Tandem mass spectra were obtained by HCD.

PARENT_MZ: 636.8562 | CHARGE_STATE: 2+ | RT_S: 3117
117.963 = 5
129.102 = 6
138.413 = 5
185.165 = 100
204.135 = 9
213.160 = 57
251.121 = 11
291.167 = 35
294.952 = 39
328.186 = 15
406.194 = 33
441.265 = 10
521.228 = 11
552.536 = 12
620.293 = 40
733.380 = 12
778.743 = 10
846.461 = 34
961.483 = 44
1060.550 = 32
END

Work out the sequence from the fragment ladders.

The precursor is at m/z 636.8562, its charge is 2+, and its neutral mass is 1271.698 Da.

y ions, from the C-terminus, starting at water plus a proton (19.018):
y2 204.135: +185.117 = a gap, perhaps G + K
y3 291.167: +87.032 = S
y4 406.194: +115.027 = D
y5 521.228: +115.034 = D
y6 620.293: +99.065 = V
y7 733.380: +113.087 = L/I
y8 846.461: +113.081 = L/I
y9 961.483: +115.022 = D
y10 1060.550: +99.067 = V
Subtract the last y ion from the whole peptide (MH+): 212.16 = a gap, perhaps L/I + V

Combined: {212.16}VDLLVDDS{185.117}. These steps give only the mass of each gap. Read L as L or I.

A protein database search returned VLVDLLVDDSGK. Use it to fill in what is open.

212.16 = VL (calculated 212.152)
185.117 = GK (calculated 185.116)
The peptide's calculated mass is 1271.697 Da.

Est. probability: 99%
Annotated peaks: 129.102 -> y1-H2O, 185.165 -> a2, 204.135 -> y2, 213.160 -> b2, 291.167 -> y3, 328.186 -> internal LVD, 406.194 -> y4, 521.228 -> y5, 620.293 -> y6, 733.380 -> y7, 846.461 -> y8, 961.483 -> y9, 1060.550 -> y10